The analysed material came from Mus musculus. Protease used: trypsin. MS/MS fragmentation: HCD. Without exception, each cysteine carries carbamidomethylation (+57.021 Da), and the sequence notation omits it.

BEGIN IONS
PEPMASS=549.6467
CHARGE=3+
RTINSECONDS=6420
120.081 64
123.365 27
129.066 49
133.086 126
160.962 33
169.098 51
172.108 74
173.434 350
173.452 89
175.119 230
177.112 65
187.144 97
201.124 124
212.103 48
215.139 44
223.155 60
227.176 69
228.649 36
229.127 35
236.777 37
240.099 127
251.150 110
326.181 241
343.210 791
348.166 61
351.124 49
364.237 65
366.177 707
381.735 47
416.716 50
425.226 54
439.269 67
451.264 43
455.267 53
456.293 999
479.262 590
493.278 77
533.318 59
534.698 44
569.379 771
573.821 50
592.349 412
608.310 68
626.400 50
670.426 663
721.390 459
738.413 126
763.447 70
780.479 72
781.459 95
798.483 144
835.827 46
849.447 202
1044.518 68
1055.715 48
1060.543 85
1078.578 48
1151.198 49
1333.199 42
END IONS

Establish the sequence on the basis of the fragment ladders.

Precursor: m/z 549.6467; charge: 3+; neutral mass: 1645.918 Da.

y series, C-terminal residue first, counted from water plus a proton (19.018):
y1 175.119: +156.101 = R
y3 343.210: +168.091 = maybe A + P; order not shown
y4 456.293: +113.083 = L/I
y5 569.379: +113.086 = L/I
y6 670.426: +101.047 = T
y7 798.483: +128.057 = Q
Beyond the last y ion, up to the whole peptide (MH+): 848.44 = an unread stretch

b fragments, read from the N-terminus, starting with one proton (1.007):
b? 366.177: +365.170 = an unread stretch
b? 479.262: +113.085 = L/I
b? 592.349: +113.087 = L/I
b? 721.390: +129.041 = E
b? 849.447: +128.057 = Q

These singly charged ions give only part of the sequence: [365.170]LLEQQTLL[168.091]R. I and L are not distinguished.

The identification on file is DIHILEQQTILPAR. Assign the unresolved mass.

DIH accounts for the 365.170 gap (calc. 365.170).
PA accounts for the 168.091 gap (calc. 168.090).
Its calculated mass is 1645.915 Da, and the precursor gives 1645.918.

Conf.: 99%
Labelled peaks:
internal PA	169.098
y3++	172.108
y1+	175.119
internal TI-CO	187.144
a2+	201.124
internal TI	215.139
internal IH-CO	223.155
internal IL	227.176
y4++	228.649
y2-NH3+	229.127
internal IH	251.150
y3-NH3+	326.181
y3+	343.210
b3-H2O+	348.166
internal IHI	364.237
b3+	366.177
b7-NH3++	416.716
b7++	425.226
y4-NH3+	439.269
a4+	451.264
y8-NH3++	455.267
y4+	456.293
b4+	479.262
internal HILE	493.278
y5+	569.379
b5+	592.349
y6+	670.426
b6+	721.390
y7-H2O+	780.479
y7-NH3+	781.459
y7+	798.483
b7+	849.447
b9-H2O+	1060.543